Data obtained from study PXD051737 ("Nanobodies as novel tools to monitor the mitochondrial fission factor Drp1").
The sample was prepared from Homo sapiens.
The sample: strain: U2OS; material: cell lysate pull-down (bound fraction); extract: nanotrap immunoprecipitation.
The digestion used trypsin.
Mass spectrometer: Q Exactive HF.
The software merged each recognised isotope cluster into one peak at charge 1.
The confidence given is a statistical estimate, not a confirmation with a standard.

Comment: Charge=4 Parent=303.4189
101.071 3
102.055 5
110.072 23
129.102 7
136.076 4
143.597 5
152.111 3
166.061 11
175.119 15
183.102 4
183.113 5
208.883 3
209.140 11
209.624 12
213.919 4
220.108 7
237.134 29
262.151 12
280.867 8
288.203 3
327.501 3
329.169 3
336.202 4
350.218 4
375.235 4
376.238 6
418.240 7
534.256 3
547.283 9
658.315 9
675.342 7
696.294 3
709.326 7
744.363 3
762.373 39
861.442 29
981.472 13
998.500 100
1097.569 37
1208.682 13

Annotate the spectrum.
y1: 175.119
y2 2+: 152.111
y3: 418.240
y3 2+: 209.624
y4: 547.283
y4 3+: 183.102
y5: 675.342
y6: 762.373
y7: 861.442
y8: 998.500
y9: 1097.569
b3: 350.218
y2-NH3 2+: 143.597
y5-NH3: 658.315
y5-H2O 2+: 329.169
y6-H2O: 744.363
y8-NH3: 981.472
int(VH-CO): 209.140
int(VH): 237.134
int(VHV): 336.202
Imm-Q: 101.071
Imm-E: 102.055
Imm-H: 110.072

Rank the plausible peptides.
  LVHVSQEDKR - very strong

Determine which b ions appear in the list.
b3.

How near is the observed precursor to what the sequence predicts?
Taking 303.4189 as the calculated m/z, the error equals -0.1 ppm.

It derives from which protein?
Dynamin-1-like protein (DNM1L, O00429), residues 67 to 76.

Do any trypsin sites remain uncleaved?
1, namely after K9.